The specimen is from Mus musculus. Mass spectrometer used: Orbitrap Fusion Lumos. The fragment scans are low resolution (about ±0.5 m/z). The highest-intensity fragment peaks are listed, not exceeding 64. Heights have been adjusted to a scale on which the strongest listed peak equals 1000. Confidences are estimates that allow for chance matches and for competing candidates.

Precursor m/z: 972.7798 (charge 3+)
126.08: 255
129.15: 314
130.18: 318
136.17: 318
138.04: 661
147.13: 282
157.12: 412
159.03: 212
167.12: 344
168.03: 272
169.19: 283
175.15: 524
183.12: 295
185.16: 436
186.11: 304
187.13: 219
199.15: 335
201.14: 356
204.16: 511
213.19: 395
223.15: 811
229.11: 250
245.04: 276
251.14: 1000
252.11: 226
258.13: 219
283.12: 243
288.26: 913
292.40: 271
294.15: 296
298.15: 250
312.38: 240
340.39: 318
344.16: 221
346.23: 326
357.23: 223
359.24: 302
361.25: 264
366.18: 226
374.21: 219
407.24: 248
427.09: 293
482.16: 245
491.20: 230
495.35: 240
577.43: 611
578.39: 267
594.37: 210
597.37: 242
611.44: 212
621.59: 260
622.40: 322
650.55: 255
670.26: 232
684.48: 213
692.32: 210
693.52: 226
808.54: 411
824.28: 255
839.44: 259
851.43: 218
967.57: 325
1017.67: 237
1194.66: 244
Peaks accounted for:
175.15,y1
288.26,y2
577.43,y5
692.32,y6
839.44,y7
967.57,y8
1194.66,y10
251.14,b2
126.08,b2++
340.39,b6++
808.54,b7
693.52,b18+++
157.12,y1-H2O
223.15,a2
578.39,y5 M+1
Possible peptides: {"HLLSEVEHEVS[+79.9663]PGPMNIQFDSSDLR": "50%", "HLLS[+79.9663]EVEHEVSPGPMNIQFDSSDLR": "50%"}
Positional isomers that this scan does not fully resolve.
Organism: Mus musculus